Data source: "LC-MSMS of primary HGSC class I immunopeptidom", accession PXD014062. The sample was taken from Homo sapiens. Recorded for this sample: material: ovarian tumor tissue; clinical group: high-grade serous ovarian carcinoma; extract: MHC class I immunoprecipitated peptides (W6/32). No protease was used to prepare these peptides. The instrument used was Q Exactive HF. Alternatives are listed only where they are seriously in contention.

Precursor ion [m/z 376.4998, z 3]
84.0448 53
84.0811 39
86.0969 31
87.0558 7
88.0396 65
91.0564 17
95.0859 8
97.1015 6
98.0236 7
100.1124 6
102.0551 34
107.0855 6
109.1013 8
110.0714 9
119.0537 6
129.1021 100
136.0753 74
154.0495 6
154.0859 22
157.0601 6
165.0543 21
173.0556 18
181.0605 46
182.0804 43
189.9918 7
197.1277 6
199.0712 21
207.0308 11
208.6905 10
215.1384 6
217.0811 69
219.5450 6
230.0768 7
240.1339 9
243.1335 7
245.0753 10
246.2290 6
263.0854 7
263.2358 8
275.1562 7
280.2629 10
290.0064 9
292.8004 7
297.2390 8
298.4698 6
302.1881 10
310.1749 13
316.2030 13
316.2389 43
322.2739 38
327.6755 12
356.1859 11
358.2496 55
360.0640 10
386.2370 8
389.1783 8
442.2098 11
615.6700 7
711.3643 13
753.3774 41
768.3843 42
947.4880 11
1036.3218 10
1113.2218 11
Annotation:
- y1, 182.08
- y2, 310.17
- y5++, 327.68
- y6, 711.36
- y6++, 356.19
- y7, 768.38
- y8++, 442.21
- b2, 245.08
- y4-H2O++, 275.16
- a1, 88.04
- a2, 217.08
- int(DGG), 230.08
- int(EKK), 386.24
- Imm-E-H2O, 84.04
- Imm-K-NH3, 84.08
- Imm-E, 102.06
- Imm-Y, 136.08
Top hit: DEDGGSEKKY, very high, 99%
Mods: none | Molecular formula: C46H70N12O21 | Precursor mass error: -0.2 ppm | Matched intensity: 41% | Bonds covered: 6 of 9 | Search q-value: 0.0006 | Precursor neutral mass: 1126.478 Da